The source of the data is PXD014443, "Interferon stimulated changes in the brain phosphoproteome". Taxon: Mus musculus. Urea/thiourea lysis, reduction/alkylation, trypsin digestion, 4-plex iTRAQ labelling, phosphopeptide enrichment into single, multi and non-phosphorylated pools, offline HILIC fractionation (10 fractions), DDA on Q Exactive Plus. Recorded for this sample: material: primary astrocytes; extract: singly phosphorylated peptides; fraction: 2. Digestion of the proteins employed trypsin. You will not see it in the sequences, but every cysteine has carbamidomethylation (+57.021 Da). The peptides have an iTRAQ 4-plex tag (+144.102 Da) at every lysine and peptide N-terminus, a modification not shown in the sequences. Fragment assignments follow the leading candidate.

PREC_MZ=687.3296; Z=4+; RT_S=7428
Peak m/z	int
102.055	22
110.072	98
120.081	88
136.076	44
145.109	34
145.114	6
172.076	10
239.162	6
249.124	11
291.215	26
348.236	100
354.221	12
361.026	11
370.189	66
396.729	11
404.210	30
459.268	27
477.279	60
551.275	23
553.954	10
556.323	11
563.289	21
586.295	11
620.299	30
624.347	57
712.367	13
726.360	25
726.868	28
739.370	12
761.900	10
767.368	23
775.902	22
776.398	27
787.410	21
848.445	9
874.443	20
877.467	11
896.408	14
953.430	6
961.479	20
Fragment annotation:
291.22 y1 +K
348.24 y2 +G
477.28 y3 +E
624.35 y4 +F
787.41 y5 +Y
874.44 y6 +S
961.48 y7 +S
848.45 y12^2+
404.21 b2 +MQ
551.28 b3 +F
459.27 y3-H2O
620.30 b4-H3PO4
767.37 b5-H3PO4
896.41 b6-H3PO4
953.43 b7-H3PO4
726.36 b10-H3PO4^2+
775.90 b11-H3PO4^2+
556.32 GPEK internal
102.06 Imm-E
110.07 Imm-H
120.08 Imm-F
136.08 Imm-Y
145.11 intact tag
726.87 b10-H3PO4^2+ isotope
776.40 b11-H3PO4^2+ isotope
Proposed peptide: MQFS[Phospho]FEGPEKVHSSYFEGK (99%)
Calculated monoisotopic mass: 2745.2875 Da
Precursor mass error: +0.6 ppm
Intensity explained: 80%
Bonds covered: 10 of 18
Source protein: IQ motif and SEC7 domain-containing protein 1 (Iqsec1, Q8R0S2)
Measured neutral mass: 2745.289 Da